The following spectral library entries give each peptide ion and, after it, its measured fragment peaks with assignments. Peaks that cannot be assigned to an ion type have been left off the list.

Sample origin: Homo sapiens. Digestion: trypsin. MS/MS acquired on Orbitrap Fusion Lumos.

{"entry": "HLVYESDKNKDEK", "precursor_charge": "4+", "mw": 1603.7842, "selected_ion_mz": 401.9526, "productMz": [136.075, 147.112, 223.155, 243.145, 244.129, 251.150, 258.145, 276.156, 332.208, 350.218, 358.175, 372.207, 372.699, 381.211, 391.182, 438.727, 482.239, 485.286, 501.262, 513.281, 519.275, 537.758, 538.250, 546.764, 615.305, 616.297, 633.320, 954.472], "abundance": [100, 29, 30, 5, 5, 72, 36, 24, 66, 61, 4, 4, 4, 8, 11, 7, 21, 8, 5, 25, 8, 15, 6, 7, 6, 4, 16, 7], "label": ["imm(Y)", "y1", "a2", "internal-KN", "internal-DK", "b2", "y2-H2O", "y2", "b3-H2O", "b3", "internal-DKN", "y6-H2O++", "y6-NH3++", "y6++", "y3", "y7++", "y8++", "a4", "y4-H2O", "b4", "y4", "y9-H2O++", "y9-NH3++", "y9++", "y5-H2O", "y5-NH3", "y5", "b8-H2O"]}
Chance of being right: 0.99

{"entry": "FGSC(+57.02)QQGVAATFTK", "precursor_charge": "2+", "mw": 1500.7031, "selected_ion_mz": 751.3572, "productMz": [129.102, 130.086, 133.043, 147.112, 205.097, 248.068, 248.161, 249.125, 257.124, 274.118, 289.096, 292.130, 395.228, 496.276, 562.211, 567.314, 580.216, 620.336, 638.350, 737.421, 742.847, 794.440, 904.479, 905.469, 922.502, 1033.528, 1050.557], "abundance": [13, 9, 22, 21, 37, 9, 43, 8, 9, 10, 30, 24, 34, 49, 12, 45, 12, 10, 78, 17, 11, 100, 16, 36, 51, 32, 28], "label": ["y1-H2O", "y1-NH3", "imm(C(cam))", "y1", "b2", "internal-SC(+57.02)", "y2", "internal-TF", "internal-QQ", "b3-H2O", "internal-C(+57.02)Q", "b3", "y3", "y4", "b5-H2O", "y5", "b5", "y6-H2O", "y6", "y7", "precursor-NH3++", "y8", "y9-H2O", "y9-NH3", "y9", "y10-NH3", "y10"]}
Chance of being right: 0.99